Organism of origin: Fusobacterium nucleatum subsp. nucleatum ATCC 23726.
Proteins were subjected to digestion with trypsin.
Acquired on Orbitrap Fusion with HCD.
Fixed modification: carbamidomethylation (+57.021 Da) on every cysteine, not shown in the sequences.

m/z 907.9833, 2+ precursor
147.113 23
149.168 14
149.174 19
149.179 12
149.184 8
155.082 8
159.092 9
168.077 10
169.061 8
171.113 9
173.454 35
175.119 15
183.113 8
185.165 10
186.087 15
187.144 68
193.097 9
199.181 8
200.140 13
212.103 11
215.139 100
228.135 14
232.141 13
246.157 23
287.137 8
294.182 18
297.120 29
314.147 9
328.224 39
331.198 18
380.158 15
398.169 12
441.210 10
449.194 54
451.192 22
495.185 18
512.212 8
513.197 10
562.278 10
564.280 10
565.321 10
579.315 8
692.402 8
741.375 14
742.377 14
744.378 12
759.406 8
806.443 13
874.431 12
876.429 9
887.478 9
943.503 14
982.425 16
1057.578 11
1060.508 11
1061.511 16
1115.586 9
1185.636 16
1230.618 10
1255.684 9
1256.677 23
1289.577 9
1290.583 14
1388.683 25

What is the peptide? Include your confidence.
TLLVSADTAHNLGDIFK
Posterior probability: 0.99

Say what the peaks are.
mz,ion
147.11,y_1+
187.14,a_2+
215.14,b_2+
294.18,y_2+
328.22,b_3+
579.32,y_5+
692.40,y_6+
744.38,y_14++
806.44,y_7+
943.50,y_8+
1115.59,y_10+
1230.62,y_11+
1388.68,y_13+

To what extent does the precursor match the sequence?
Theoretical m/z = 907.9860, thus error = -3.0 ppm.

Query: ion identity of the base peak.
At m/z 215.139 the ion is b_2+, which denotes the first 2 residues (TL), charge 1+.

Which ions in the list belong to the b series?
b2 and b3.

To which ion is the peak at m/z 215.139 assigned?
At m/z 215.139: b_2+, corresponding to the first 2 residues (TL), charge 1+.